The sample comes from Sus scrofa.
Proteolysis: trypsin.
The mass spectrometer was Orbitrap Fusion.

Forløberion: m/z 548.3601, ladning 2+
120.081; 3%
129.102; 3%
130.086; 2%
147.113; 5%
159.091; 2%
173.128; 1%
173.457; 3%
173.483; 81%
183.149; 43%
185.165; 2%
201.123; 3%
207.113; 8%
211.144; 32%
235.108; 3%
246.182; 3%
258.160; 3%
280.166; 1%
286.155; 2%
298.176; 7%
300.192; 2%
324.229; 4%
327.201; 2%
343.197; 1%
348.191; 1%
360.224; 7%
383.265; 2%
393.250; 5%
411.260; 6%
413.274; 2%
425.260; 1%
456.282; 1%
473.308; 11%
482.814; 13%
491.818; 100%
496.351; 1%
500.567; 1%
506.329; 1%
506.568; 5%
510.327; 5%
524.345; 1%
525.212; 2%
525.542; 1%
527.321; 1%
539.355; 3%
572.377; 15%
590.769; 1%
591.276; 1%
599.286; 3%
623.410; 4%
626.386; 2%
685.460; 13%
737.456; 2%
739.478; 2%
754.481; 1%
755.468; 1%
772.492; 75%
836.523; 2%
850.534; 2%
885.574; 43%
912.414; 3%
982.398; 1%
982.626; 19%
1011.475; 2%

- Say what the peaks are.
  147.113 is y1; 246.182 is y2; 360.224 is y3; 473.308 is y4; 572.377 is y5; 685.460 is y6; 772.492 is y7; 885.574 is y8; 982.626 is y9; 491.818 is y9++; 211.144 is b2; 324.229 is b3; 411.260 is b4; 524.345 is b5; 623.410 is b6; 850.534 is b8; 129.102 is y1-H2O; 130.086 is y1-NH3; 343.197 is y3-NH3; 456.282 is y4-NH3; 754.481 is y7-H2O; 755.468 is y7-NH3; 482.814 is y9-H2O++; 393.250 is b4-H2O; 506.329 is b5-H2O; 183.149 is a2; 383.265 is a4; 496.351 is a5; 539.355 is precursor-H2O++; 173.128 is internal LS-CO; 201.123 is internal LS; 280.166 is internal PLS-H2O; 298.176 is internal PLS; 300.192 is internal SLV; 327.201 is internal VLN; 413.274 is internal LSLV; 510.327 is internal PLSLV

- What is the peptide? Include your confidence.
  IPLSLVLNVK
Confidence: 99%

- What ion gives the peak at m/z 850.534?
  mz=850.534; ion=b8; description=the first 8 residues (IPLSLVLN), charge 1+

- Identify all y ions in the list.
  y1, y2, y3, y4, y5, y6, y7, y8 and y9.